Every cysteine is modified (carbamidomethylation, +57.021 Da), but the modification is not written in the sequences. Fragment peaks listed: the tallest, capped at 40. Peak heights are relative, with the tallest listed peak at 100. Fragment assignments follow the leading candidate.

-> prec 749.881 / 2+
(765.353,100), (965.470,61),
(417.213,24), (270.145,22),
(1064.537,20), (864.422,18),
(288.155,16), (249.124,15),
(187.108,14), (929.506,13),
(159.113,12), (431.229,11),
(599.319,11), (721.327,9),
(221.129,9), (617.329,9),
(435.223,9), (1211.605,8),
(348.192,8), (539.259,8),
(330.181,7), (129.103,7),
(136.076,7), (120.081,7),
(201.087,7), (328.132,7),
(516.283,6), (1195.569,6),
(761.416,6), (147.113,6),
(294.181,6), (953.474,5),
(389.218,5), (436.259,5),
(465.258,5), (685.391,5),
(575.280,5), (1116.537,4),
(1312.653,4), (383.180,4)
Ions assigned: 539.259 = y5; 765.353 = y7 +PE; 383.180 = y7^2; 864.422 = y8 +V; 965.470 = y9 +T; 1064.537 = y10 +V; 1211.605 = y11 +F; 1312.653 = y12 +T; 187.108 = b2 +SV; 288.155 = b3 +T; 435.223 = b4 +F; 270.145 = b3-18; 417.213 = b4-18; 516.283 = b5-18; 617.329 = b6-18; 159.113 = a2; 221.129 = int(TF-28); 249.124 = int(TF); 330.181 = int(VTF-18); 348.192 = int(VTF); 120.081 = imm F; 136.076 = imm Y
Putative peptide: SVTFVTVPEGYSGR
Est. probability: 99%
Formula: C67H103N17O22
Intensity explained: 76%
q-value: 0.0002
Observed mass: 1497.747 Da
Stretches of unproven order: S1-V2, P8-E9, G10-R14

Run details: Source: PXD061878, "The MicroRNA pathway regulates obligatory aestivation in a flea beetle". The sample material stems from Psylliodes chrysocephalus. Sample conditions: material: whole body, adult females (pool of 4). Proteolysis was carried out with trypsin. Fragment spectra were generated by HCD and measured on Q Exactive.